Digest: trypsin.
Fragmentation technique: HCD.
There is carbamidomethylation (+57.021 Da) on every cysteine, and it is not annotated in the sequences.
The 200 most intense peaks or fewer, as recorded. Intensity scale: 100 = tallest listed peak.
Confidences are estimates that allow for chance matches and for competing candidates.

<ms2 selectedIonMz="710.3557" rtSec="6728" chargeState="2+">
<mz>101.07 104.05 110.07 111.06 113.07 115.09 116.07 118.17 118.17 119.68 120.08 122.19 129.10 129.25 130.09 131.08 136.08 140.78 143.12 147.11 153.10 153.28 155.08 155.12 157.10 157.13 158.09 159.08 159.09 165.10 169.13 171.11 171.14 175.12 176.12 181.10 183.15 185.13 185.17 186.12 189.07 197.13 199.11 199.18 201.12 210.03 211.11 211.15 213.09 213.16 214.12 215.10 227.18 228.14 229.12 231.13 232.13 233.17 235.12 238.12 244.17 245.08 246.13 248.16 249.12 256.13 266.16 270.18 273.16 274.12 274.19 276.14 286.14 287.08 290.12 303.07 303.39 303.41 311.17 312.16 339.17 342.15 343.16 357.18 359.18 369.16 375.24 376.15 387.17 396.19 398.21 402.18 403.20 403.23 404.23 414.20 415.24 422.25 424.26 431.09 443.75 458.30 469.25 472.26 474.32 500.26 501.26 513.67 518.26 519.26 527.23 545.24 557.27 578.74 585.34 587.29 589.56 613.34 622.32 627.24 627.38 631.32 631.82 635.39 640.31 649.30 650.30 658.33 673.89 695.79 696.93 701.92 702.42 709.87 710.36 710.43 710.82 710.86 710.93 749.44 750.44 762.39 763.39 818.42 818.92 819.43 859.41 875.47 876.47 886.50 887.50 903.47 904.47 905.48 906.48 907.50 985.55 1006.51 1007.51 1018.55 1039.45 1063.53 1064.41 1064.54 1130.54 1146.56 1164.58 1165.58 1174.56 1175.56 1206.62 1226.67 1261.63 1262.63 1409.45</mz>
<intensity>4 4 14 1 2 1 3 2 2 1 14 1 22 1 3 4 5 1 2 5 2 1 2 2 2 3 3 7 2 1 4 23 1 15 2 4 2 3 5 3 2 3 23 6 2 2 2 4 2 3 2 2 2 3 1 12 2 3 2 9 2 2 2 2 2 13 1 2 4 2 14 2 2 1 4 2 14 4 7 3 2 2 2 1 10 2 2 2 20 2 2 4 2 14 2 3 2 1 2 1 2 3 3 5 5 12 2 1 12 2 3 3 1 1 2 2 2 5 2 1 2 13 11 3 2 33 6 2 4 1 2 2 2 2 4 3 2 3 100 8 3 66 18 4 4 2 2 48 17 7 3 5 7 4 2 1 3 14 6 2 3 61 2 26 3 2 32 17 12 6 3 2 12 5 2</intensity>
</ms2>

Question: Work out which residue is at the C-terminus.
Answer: Arginine (R).

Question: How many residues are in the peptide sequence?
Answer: The peptide is 13 residues long.

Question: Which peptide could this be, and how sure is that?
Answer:
1. ASPTGMILMDEVR [99%]

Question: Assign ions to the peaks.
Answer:
104.05,imm. M
131.08,a2
158.09,y1-NH3
159.08,b2
171.11,int PT-CO
175.12,y1
176.12,y1 M+1
181.10,int PT-H2O
189.07,int GM
199.11,int PT
199.18,int IL-CO
201.12,int EV-CO
211.11,int EV-H2O
227.18,int IL
228.14,a3
229.12,int EV
238.12,b3-H2O
245.08,int DE
256.13,b3
274.19,y2
286.14,int SPT
290.12,int TGM
339.17,b4-H2O
343.16,int SPTG
357.18,b4
387.17,int PTGM
396.19,b5-H2O
403.20,int TGMI
403.23,y3
404.23,y3 M+1
414.20,b5
415.24,int GMIL
500.26,int PTGMI
501.26,int PTGMI M+1
518.26,y4
519.26,y4 M+1
527.23,b6-H2O
545.24,b6
613.34,int PTGMIL
622.32,y11-H2O²⁺
631.32,y11²⁺
631.82,y11²⁺ M+1
640.31,b7-H2O
649.30,y5
650.30,y5 M+1
658.33,b7
710.36,precursor²⁺
762.39,y6
763.39,y6 M+1
875.47,y7
876.47,y7 M+1
1006.51,y8
1007.51,y8 M+1
1063.53,y9
1064.54,y9 M+1
1146.56,y10-H2O
1164.58,y10
1165.58,y10 M+1
1261.63,y11
1262.63,y11 M+1

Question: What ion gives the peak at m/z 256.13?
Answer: The identity of the m/z 256.13 peak is b3: the first 3 residues (ASP), charge 1+.